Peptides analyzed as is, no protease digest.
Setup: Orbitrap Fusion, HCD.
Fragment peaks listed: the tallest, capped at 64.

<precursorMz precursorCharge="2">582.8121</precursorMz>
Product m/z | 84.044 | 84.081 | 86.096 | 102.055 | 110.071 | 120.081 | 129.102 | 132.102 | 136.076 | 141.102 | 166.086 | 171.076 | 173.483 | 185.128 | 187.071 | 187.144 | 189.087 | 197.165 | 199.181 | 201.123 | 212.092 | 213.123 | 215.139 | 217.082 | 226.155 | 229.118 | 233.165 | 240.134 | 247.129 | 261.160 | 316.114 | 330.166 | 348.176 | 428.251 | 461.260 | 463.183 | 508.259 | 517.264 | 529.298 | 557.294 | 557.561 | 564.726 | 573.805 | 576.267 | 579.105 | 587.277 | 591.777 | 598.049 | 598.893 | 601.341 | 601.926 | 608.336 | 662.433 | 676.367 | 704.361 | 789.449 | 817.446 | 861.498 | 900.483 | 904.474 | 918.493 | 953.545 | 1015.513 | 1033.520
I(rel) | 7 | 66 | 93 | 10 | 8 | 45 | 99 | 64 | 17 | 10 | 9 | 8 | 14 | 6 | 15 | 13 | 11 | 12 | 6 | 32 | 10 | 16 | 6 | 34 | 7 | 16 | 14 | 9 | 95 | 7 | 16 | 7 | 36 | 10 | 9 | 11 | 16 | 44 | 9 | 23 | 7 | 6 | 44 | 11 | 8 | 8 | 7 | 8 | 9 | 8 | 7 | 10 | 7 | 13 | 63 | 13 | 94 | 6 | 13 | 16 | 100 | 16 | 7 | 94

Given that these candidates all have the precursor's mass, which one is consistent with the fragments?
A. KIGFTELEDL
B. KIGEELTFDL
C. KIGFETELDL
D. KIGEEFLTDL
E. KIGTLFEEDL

The answer is D. Matched b and y fragment ions: 7 for A, 8 for B, 6 for C, 11 for D and 6 for E.

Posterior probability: 99%
Matched peaks:
ion	m/z
immonium E-H2O	84.044
immonium K-NH3	84.081
immonium L/I	86.096
immonium E	102.055
immonium F	120.081
y(1)	132.102
internal GE	187.071
internal LT-CO	187.144
internal TD-CO	189.087
internal LT	215.139
internal TD	217.082
y(2)-H2O	229.118
internal FL-CO	233.165
y(2)	247.129
internal FL	261.160
internal GEE	316.114
y(3)-H2O	330.166
y(3)	348.176
b(4)	428.251
y(4)	461.260
internal GEEF	463.183
b(9)-H2O++	508.259
b(9)++	517.264
a(5)	529.298
b(5)	557.294
prec-H2O++	573.805
a(6)	676.367
b(6)	704.361
a(7)	789.449
b(7)	817.446
b(8)-H2O	900.483
b(8)	918.493
b(9)-H2O	1015.513
b(9)	1033.520